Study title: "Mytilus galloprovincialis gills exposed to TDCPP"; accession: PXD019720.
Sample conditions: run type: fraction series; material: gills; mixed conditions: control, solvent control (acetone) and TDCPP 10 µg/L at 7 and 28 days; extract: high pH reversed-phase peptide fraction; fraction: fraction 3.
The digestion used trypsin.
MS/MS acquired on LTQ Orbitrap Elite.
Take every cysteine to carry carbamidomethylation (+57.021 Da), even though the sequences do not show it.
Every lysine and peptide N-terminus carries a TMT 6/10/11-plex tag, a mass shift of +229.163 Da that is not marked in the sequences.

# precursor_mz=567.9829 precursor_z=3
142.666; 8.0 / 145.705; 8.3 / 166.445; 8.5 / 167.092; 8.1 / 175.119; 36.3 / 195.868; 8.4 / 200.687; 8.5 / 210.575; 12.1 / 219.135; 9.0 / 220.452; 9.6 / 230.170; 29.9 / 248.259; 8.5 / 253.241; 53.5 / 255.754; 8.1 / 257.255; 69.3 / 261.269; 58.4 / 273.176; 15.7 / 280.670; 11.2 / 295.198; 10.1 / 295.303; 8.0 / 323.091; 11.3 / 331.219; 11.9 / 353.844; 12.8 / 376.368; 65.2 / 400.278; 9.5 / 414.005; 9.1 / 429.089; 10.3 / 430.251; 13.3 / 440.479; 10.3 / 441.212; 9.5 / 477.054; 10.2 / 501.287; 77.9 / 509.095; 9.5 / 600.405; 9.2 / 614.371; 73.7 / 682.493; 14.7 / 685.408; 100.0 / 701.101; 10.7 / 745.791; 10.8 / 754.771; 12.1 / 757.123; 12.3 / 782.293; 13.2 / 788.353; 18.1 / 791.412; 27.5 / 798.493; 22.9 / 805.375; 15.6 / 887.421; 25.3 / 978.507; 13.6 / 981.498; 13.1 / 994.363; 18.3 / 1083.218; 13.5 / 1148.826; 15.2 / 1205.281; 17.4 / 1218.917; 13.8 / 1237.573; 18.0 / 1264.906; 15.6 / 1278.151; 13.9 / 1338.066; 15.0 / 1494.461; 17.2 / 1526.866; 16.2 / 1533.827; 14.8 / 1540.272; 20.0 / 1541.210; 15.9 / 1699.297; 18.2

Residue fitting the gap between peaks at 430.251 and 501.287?
The two peaks differ by 71.036; this matches alanine (A), residue mass 71.037.

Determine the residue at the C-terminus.
Residue: arginine (R).

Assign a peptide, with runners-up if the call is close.
EAALALVDEETRR (confidence 99%)

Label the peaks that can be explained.
y1 = 175.119; y2 = 331.219; y6 = 805.375; b2 = 430.251; b3 = 501.287; b4 = 614.371; b5 = 685.408; b6 = 798.493; y6-NH3 = 788.353; y7-NH3 = 887.421; intact tag = 230.170

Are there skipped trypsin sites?
Missed after R12; count 1.

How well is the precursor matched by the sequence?
Error +0.5 ppm vs. calculated m/z 567.9826.

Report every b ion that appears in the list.
b2, b3, b4, b5 and b6.

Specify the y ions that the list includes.
y1, y2 and y6.